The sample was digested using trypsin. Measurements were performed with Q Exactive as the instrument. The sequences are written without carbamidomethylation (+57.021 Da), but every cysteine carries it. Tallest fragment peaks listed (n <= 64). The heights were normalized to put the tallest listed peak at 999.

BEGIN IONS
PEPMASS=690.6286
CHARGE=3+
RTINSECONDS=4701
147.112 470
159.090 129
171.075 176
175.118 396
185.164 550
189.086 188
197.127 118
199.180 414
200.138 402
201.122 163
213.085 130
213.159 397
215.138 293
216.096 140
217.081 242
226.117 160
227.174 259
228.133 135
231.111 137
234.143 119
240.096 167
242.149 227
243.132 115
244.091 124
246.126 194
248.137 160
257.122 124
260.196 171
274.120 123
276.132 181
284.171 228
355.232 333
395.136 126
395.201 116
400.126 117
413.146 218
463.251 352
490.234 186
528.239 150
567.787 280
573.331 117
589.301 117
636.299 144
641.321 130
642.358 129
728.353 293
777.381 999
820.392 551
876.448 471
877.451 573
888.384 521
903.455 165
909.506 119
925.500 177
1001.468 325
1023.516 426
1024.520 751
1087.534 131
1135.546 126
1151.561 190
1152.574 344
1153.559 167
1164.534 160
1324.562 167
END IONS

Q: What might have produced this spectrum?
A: TDQQCICYLCSVEEHK, probability 0.99

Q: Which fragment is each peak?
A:
y1: 147.112
y2: 284.171
y5: 641.321
y6: 728.353
y7: 888.384
y8: 1001.468
y9: 1164.534
y10: 1324.562
b2: 217.081
y3-H2O: 395.201
a2: 189.086

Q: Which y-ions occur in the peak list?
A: y1, y2, y5, y6, y7, y8, y9 and y10.